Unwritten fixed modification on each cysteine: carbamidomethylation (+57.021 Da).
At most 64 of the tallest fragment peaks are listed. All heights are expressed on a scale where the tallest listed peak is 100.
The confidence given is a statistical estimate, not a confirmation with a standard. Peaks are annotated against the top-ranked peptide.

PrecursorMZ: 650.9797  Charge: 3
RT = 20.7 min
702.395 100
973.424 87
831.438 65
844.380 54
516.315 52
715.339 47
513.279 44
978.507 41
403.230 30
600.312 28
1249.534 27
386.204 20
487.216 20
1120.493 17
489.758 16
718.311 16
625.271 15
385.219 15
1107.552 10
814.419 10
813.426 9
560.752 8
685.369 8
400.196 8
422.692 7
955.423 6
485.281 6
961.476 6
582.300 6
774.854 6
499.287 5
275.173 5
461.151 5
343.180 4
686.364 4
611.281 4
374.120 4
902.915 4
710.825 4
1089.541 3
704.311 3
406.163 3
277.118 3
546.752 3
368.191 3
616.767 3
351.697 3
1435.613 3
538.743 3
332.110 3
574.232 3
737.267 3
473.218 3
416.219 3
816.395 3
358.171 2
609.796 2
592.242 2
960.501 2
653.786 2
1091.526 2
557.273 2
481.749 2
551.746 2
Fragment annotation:
mz,ion
275.173,y2 +QK
403.230,y3 +Q
516.315,y4 +I
702.395,y5 +W
351.697,y5++
831.438,y6 +E
416.219,y6++
978.507,y7 +F
489.758,y7++
1107.552,y8 +E
400.196,b4
513.279,b5 +I
600.312,b6 +S
715.339,b7 +D
358.171,b7++
844.380,b8 +E
422.692,b8++
973.424,b9 +E
487.216,b9++
1120.493,b10 +F
560.752,b10++
1249.534,b11 +E
625.271,b11++
1435.613,b12 +W
718.311,b12++
774.854,b13++ +I
902.915,b15++ +QQ
385.219,y3-H2O
386.204,y3-NH3
499.287,y4-NH3
685.369,y5-NH3
813.426,y6-H2O
814.419,y6-NH3
960.501,y7-H2O
961.476,y7-NH3
1089.541,y8-H2O
609.796,y9-H2O++
710.825,y11-H2O++
582.300,b6-H2O
955.423,b9-H2O
551.746,b10-H2O++
485.281,a5
277.118,internal EF
332.110,internal SDE
374.120,internal DEE
406.163,internal EEF
461.151,internal SDEE
557.273,internal EWIQ
592.242,internal EFEW
Peptide candidates:
1. RADGISDEEFEWIQQK (99%)
Elemental formula: C85H127N23O30; Monoisotopic mass: 1949.9119 Da; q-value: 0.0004

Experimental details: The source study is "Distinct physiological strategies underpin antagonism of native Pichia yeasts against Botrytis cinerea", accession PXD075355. Organisms in this study: Pichia kudriavzevii and Pichia kluyveri. The study examines the physiological strategies by which native Pichia yeasts antagonise the grey mould fungus Botrytis cinerea. Proteomes of Pichia kluyveri and Pichia kudriavzevii grown in mono-culture were profiled by label-free proteomics; only one run per species is deposited here. Experimental condition: material: cells from culture; treatment: mono-culture. Digest: trypsin. Spectrometer: timsTOF Pro.